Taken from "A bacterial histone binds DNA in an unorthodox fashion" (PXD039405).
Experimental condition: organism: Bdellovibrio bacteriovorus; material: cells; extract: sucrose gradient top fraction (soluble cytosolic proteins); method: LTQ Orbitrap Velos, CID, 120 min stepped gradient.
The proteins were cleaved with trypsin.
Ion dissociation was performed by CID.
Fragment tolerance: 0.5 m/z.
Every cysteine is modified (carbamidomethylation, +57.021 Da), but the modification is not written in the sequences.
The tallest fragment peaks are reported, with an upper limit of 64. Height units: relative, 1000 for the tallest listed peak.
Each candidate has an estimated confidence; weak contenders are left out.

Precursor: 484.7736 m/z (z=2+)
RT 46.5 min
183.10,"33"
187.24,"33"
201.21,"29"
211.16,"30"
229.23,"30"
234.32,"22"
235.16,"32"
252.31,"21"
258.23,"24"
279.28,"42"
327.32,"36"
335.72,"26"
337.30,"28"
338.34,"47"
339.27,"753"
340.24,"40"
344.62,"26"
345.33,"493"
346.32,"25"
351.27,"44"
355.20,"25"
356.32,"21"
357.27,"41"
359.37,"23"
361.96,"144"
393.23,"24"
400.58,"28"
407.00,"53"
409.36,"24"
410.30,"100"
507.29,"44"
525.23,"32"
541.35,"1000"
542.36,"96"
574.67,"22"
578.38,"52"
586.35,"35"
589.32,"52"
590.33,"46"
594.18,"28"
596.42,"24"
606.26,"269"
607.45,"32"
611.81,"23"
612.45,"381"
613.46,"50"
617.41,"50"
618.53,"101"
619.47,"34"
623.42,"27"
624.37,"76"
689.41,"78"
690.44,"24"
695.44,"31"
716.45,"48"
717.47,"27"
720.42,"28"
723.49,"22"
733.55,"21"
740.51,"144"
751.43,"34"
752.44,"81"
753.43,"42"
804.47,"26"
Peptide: EVQAPVPTK
Confidence: confident, 99%
Runners-up: none close
Mods: none
Molecular formula: C43H73N11O14
Calculated mass: 967.5338 Da
Protein: Uncharacterized protein (B9G79_08195, A0A1Z3N7V8)
Protein positions: 93-101
Neutral mass: 967.533 Da
Order taken from the database: E1-V2, P7-K9
Fragment ions:
y3 345.33
y5 541.35
y6 612.45
y7 740.51
b2 229.23
b3 357.27
b5 525.23
b6 624.37
y7-17 723.49
y7-18^2 361.96
b2-18 211.16
b3-18 339.27
b4-18 410.30
b5-18 507.29
b6-18 606.26
b8-18 804.47
a2 201.21
y5 iso1 542.36
y6 iso1 613.46